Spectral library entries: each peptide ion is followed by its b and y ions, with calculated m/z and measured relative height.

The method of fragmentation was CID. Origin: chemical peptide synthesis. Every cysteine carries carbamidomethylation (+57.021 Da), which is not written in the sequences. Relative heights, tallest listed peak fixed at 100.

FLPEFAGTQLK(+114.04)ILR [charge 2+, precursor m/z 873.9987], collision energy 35
{288.203, 1.0} y2
{401.287, 3.0} y3
{630.875, 4.0} y10^2
{634.324, 1.0} b5
{643.425, 5.0} y4
{705.361, 4.0} b6
{743.922, 100.0} y12^2
{756.509, 4.0} y5
{762.382, 1.0} b7
{800.464, 2.0} y13^2
{884.568, 4.0} y6
{985.615, 3.0} y7
{1042.637, 14.0} y8
{1104.572, 1.0} b10
{1113.674, 7.0} y9
{1260.742, 4.0} y10
{1346.710, 2.0} b11
{1486.838, 2.0} y12
{1572.878, 1.0} b13

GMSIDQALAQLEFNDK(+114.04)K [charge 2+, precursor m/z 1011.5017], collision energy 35
{389.185, 29.0} b4
{504.212, 17.0} b5
{618.321, 27.0} y4
{632.271, 4.0} b6
{660.351, 2.0} y10^2
{695.870, 6.0} y11^2
{703.308, 10.0} b7
{765.389, 62.0} y5
{816.392, 23.0} b8
{873.955, 7.0} y14^2
{887.429, 23.0} b9
{894.432, 76.0} y6
{917.471, 34.0} y15^2
{938.449, 41.0} b16^2
{982.991, 23.0} y16^2
{1015.488, 3.0} b10
{1128.572, 19.0} b11
{1135.574, 51.0} y8
{1206.611, 100.0} y9
{1257.614, 13.0} b12
{1319.695, 47.0} y10
{1390.733, 22.0} y11
{1404.683, 7.0} b13
{1518.726, 20.0} b14
{1633.753, 42.0} b15
{1746.902, 2.0} y14
{1833.934, 1.0} y15
{1875.891, 6.0} b16

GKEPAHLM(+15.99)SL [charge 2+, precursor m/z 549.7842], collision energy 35
{186.124, 19.8} b2
{219.134, 7.4} y2
{315.166, 30.9} b3
{366.169, 9.9} y3
{367.203, 3.7} b7^2
{412.219, 3.7} b4
{440.721, 32.1} b8^2
{457.226, 3.7} y8^2
{479.253, 16.1} y4
{483.256, 14.8} b5
{484.237, 29.6} b9^2
{521.273, 8.6} y9^2
{616.312, 24.7} y5
{620.315, 24.7} b6
{687.349, 7.4} y6
{733.399, 23.5} b7
{784.402, 100.0} y7
{880.435, 16.1} b8
{913.445, 39.5} y8

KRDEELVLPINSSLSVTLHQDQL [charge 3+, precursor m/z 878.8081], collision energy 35
{260.160, 1.0} y2
{285.203, 2.0} b2
{386.203, 2.0} b6^2
{400.230, 2.0} b3
{435.738, 3.0} b7^2
{492.280, 26.0} b8^2
{503.246, 6.0} y4
{520.772, 3.0} y9^2
{529.273, 2.0} b4
{540.806, 7.0} b9^2
{577.314, 2.0} y10^2
{597.348, 12.0} b10^2
{640.305, 21.0} y5
{654.370, 15.0} b11^2
{658.315, 5.0} b5
{664.346, 4.0} y12^2
{697.886, 19.0} b12^2
{721.368, 6.0} y13^2
{741.402, 34.0} b13^2
{753.389, 16.0} y6
{771.400, 11.0} b6
{777.910, 8.0} y14^2
{797.944, 51.0} b14^2
{826.436, 100.0} y15^2
{841.460, 42.0} b15^2
{854.437, 47.0} y7
{870.468, 50.0} b7
{882.978, 2.0} y16^2
{890.994, 19.0} b16^2
{932.512, 11.0} y17^2
{941.518, 19.0} b17^2
{953.505, 22.0} y8
{983.552, 82.0} b8
{989.054, 7.0} y18^2
{998.060, 74.0} b18^2
{1040.537, 39.0} y9
{1053.576, 8.0} y19^2
{1066.589, 35.0} b19^2
{1080.605, 3.0} b9
{1118.097, 2.0} y20^2
{1130.618, 23.0} b20^2
{1153.621, 18.0} y10
{1175.610, 2.0} y21^2
{1188.132, 52.0} b21^2
{1193.689, 8.0} b10
{1240.653, 10.0} y11
{1252.161, 20.0} b22^2
{1253.661, 13.0} y22^2
{1307.732, 4.0} b11
{1327.685, 9.0} y12
{1441.728, 8.0} y13
{1481.796, 1.0} b13
{1554.812, 2.0} y14
{1651.865, 10.0} y15

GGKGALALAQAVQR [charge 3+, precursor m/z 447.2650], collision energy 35
{175.119, 18.0} y1
{186.106, 1.0} b5^2
{201.627, 3.0} y3^2
{237.145, 5.0} y4^2
{242.648, 3.0} b6^2
{243.145, 8.0} b3
{278.166, 3.0} b7^2
{300.167, 2.0} b4
{301.174, 32.0} y5^2
{303.178, 36.0} y2
{334.708, 38.0} b8^2
{336.693, 37.0} y6^2
{370.227, 82.0} b9^2
{371.204, 44.0} b5
{393.235, 16.0} y7^2
{402.246, 100.0} y3
{428.754, 43.0} y8^2
{434.256, 82.0} b10^2
{469.775, 83.0} b11^2
{473.283, 73.0} y4
{484.288, 13.0} b6
{485.296, 6.0} y9^2
{519.309, 31.0} b12^2
{520.814, 4.0} y10^2
{549.325, 7.0} y11^2
{555.325, 39.0} b7
{583.338, 87.0} b13^2
{601.342, 70.0} y5
{613.372, 9.0} y12^2
{641.883, 1.0} y13^2
{668.409, 47.0} b8
{672.379, 25.0} y6
{739.446, 20.0} b9
{785.463, 2.0} y7
{867.505, 3.0} b10

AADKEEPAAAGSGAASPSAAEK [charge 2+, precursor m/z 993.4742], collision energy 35
{347.193, 2.0} y3
{386.203, 2.0} b4
{418.230, 3.0} y4
{505.262, 1.0} y5
{515.246, 7.0} b5
{602.314, 20.0} y6
{644.289, 27.0} b6
{689.346, 17.0} y7
{741.341, 4.0} b7
{760.384, 9.0} y8
{812.378, 8.0} b8
{820.382, 1.0} b19^2
{831.421, 5.0} y9
{855.900, 4.0} b20^2
{864.924, 36.0} y19^2
{883.416, 17.0} b9
{888.442, 11.0} y10
{920.421, 4.0} b21^2
{922.437, 13.0} y20^2
{954.453, 20.0} b10
{957.956, 4.0} y21^2
{975.474, 18.0} y11
{1011.474, 3.0} b11
{1032.496, 38.0} y12
{1098.506, 7.0} b12
{1103.533, 34.0} y13
{1155.528, 3.0} b13
{1174.570, 17.0} y14
{1226.565, 6.0} b14
{1245.607, 5.0} y15
{1297.602, 13.0} b15
{1342.660, 100.0} y16
{1384.634, 18.0} b16
{1471.702, 17.0} y17
{1568.719, 1.0} b18
{1600.745, 8.0} y18
{1639.756, 3.0} b19
{1710.793, 2.0} b20
{1839.836, 1.0} b21

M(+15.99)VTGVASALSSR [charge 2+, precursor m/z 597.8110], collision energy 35
{247.111, 30.0} b2
{262.151, 6.0} y2
{348.159, 16.0} b3
{349.183, 31.0} y3
{405.180, 8.0} b4
{462.267, 20.0} y4
{474.759, 4.0} y10^2
{504.249, 46.0} b5
{533.304, 18.0} y5
{575.286, 23.0} b6
{620.336, 47.0} y6
{662.318, 9.0} b7
{691.373, 98.0} y7
{733.355, 10.0} b8
{790.442, 15.0} y8
{846.439, 21.0} b9
{847.463, 60.0} y9
{933.471, 7.0} b10
{948.511, 100.0} y10
{1020.503, 1.0} b11
{1047.579, 1.0} y11

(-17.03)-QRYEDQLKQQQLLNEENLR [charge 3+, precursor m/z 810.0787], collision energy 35
{266.148, 1.0} y4^2
{268.140, 5.0} b2
{288.203, 5.0} y2
{338.140, 2.0} b5^2
{402.246, 16.0} y3
{431.204, 4.0} b3
{458.712, 19.0} b7^2
{500.775, 3.0} y8^2
{522.759, 4.0} b8^2
{531.289, 30.0} y4
{560.246, 28.0} b4
{564.804, 6.0} y9^2
{586.788, 15.0} b9^2
{628.833, 8.0} y10^2
{650.818, 10.0} b10^2
{660.331, 54.0} y5
{675.273, 100.0} b5
{692.863, 9.0} y11^2
{714.847, 10.0} b11^2
{756.910, 15.0} y12^2
{771.389, 12.0} b12^2
{774.374, 77.0} y6
{803.332, 24.0} b6
{827.931, 7.0} b13^2
{877.481, 43.0} y14^2
{884.952, 25.0} b14^2
{887.458, 76.0} y7
{916.416, 91.0} b7
{934.995, 10.0} y15^2
{949.474, 11.0} b15^2
{999.516, 6.0} y16^2
{1000.542, 55.0} y8
{1013.995, 16.0} b16^2
{1044.511, 33.0} b8
{1071.016, 4.0} b17^2
{1081.048, 6.0} y17^2
{1127.559, 12.0} b18^2
{1128.601, 34.0} y9
{1159.098, 4.0} y18^2
{1172.569, 10.0} b9
{1256.659, 20.0} y10
{1300.628, 4.0} b10
{1384.718, 12.0} y11
{1428.687, 2.0} b11
{1512.813, 1.0} y12

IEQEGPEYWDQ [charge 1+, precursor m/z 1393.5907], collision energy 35
{448.183, 3.0} y3
{500.235, 1.0} b4
{557.257, 2.0} b5
{611.246, 7.0} y4
{654.309, 1.0} b6
{783.352, 15.0} b7
{837.341, 40.0} y6
{894.363, 79.0} y7
{946.415, 60.0} b8
{1023.405, 27.0} y8
{1132.495, 100.0} b9
{1151.464, 47.0} y9
{1247.521, 98.0} b10
{1280.507, 3.0} y10

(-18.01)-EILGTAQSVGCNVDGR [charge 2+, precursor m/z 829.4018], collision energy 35
{338.207, 3.0} b3
{347.167, 10.0} y3
{395.229, 6.0} b4
{446.236, 5.0} y4
{482.219, 1.0} y9^2
{496.277, 13.0} b5
{546.249, 3.0} y10^2
{560.279, 14.0} y5
{567.314, 19.0} b6
{581.767, 2.0} y11^2
{632.291, 3.0} y12^2
{660.802, 24.0} y13^2
{695.372, 20.0} b7
{717.344, 42.0} y14^2
{720.309, 8.0} y6
{773.886, 9.0} y15^2
{777.331, 100.0} y7
{782.404, 17.0} b8
{876.399, 18.0} y8
{881.473, 15.0} b9
{938.494, 7.0} b10
{963.431, 34.0} y9
{1091.490, 20.0} y10
{1098.525, 7.0} b11
{1162.527, 9.0} y11
{1212.568, 1.0} b12
{1263.575, 1.0} y12
{1311.636, 12.0} b13
{1426.663, 4.0} b14
{1483.685, 5.0} b15